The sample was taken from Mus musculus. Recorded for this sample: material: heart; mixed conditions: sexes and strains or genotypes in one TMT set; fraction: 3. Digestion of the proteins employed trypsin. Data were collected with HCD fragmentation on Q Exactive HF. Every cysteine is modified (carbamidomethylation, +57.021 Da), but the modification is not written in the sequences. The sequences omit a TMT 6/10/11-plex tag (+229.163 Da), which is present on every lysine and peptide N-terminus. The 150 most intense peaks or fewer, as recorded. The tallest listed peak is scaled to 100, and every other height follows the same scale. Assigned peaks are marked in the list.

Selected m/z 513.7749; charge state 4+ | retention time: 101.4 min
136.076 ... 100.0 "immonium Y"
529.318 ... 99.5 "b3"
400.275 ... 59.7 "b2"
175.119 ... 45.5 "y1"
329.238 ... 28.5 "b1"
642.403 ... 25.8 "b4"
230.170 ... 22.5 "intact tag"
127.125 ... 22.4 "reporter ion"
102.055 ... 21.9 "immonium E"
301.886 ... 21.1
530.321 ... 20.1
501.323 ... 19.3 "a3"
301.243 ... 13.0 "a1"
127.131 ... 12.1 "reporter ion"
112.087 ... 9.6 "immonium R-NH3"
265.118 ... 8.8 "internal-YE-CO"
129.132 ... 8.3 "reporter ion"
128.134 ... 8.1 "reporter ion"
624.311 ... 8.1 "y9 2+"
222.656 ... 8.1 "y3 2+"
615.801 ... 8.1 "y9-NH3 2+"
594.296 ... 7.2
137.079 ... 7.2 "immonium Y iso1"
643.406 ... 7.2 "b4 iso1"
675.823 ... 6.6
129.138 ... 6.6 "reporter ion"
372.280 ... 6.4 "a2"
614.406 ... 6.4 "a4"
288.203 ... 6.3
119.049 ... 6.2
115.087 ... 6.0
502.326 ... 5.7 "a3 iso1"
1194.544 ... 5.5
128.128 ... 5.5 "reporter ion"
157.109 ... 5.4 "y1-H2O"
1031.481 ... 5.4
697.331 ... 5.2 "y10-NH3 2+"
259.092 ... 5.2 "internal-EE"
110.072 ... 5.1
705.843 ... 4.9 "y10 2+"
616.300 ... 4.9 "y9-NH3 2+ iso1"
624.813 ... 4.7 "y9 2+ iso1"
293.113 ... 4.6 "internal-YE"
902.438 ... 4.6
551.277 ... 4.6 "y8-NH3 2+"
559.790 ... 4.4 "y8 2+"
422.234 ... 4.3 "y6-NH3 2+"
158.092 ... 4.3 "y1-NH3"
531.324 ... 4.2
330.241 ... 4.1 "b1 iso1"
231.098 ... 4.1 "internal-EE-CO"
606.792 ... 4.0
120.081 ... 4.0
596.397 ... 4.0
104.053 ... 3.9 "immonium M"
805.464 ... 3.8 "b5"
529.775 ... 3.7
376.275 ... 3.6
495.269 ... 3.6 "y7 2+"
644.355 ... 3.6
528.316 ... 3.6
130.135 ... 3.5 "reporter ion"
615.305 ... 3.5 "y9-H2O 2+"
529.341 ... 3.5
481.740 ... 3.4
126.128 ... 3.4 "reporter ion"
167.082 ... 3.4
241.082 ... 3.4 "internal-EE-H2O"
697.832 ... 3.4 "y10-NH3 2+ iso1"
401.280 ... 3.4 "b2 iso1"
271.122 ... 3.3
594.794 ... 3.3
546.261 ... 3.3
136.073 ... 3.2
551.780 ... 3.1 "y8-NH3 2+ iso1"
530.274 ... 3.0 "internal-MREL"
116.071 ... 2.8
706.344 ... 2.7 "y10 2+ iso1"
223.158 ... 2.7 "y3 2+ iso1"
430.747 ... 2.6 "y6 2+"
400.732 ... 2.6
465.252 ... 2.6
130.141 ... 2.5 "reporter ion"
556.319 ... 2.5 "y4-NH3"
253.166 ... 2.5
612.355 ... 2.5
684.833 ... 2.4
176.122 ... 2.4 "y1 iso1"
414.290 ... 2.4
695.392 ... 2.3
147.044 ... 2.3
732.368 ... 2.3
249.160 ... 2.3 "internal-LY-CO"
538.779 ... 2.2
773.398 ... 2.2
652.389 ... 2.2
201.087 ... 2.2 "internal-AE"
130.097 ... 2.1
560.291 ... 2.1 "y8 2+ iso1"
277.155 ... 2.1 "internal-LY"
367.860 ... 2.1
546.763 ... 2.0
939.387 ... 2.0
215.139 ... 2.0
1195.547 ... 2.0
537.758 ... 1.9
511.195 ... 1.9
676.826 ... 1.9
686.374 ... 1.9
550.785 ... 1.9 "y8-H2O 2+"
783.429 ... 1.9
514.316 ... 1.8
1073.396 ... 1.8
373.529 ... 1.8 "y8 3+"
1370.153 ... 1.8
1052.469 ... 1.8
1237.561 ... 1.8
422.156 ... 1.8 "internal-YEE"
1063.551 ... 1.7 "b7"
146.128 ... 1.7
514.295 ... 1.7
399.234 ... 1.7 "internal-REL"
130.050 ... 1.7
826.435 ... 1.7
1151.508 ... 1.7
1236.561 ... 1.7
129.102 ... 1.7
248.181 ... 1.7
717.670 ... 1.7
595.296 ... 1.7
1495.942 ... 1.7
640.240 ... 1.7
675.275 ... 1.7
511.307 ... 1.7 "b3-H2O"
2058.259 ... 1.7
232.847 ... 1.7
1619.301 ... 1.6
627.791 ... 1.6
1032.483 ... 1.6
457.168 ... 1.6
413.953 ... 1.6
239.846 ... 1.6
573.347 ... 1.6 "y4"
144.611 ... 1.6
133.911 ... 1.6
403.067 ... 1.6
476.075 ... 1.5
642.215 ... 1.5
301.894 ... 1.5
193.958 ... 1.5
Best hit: VAELYEEEMRELRR (confidence 99%)
Error: +1.6 ppm
Cleavages seen: 11 of 13
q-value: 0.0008